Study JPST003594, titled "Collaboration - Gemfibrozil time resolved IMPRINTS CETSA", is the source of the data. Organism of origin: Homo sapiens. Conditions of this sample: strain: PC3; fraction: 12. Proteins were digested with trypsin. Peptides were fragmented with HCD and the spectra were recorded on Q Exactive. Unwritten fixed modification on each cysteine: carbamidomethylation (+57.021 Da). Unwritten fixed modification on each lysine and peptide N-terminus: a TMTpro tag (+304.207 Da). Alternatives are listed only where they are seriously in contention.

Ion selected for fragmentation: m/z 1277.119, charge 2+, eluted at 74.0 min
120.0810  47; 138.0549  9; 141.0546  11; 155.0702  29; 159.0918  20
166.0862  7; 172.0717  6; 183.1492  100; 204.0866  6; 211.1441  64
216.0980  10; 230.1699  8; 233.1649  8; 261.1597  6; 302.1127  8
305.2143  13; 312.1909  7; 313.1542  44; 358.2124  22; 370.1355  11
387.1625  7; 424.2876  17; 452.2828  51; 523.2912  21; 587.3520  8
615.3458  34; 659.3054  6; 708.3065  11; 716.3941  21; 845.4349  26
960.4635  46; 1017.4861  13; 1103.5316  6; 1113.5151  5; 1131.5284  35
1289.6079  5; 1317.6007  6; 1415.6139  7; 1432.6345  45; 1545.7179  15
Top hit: FYTEDGNWDLVGNNTPIFF
Probability correct: 99%
Modified residues: only the fixed ones
Explained intensity: 89%
Bond coverage: 13 of 18
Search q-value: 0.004
Peptide ends: one end was not made by the enzyme
Order not shown by the fragments: V11-T15, P16-I17
Ions assigned:
mz,ion
120.0810,immonium F
159.0918,immonium W
166.0862,y1
172.0717,int GN
183.1492,int PI-CO
211.1441,int PI
216.0980,int NT
233.1649,int IF-CO
261.1597,int IF
302.1127,int WD
305.2143,whole tag
312.1909,int TPI
313.1542,y2
358.2124,int PIF
387.1625,int GNNT
424.2876,a1
452.2828,b1
523.2912,y4
587.3520,a2
615.3458,b2
716.3941,b3
845.4349,b4
960.4635,b5
1017.4861,b6
1103.5316,a7
1113.5151,b7-H2O
1131.5284,b7
1289.6079,a8
1317.6007,b8
1415.6139,b9-NH3
1432.6345,b9
1545.7179,b10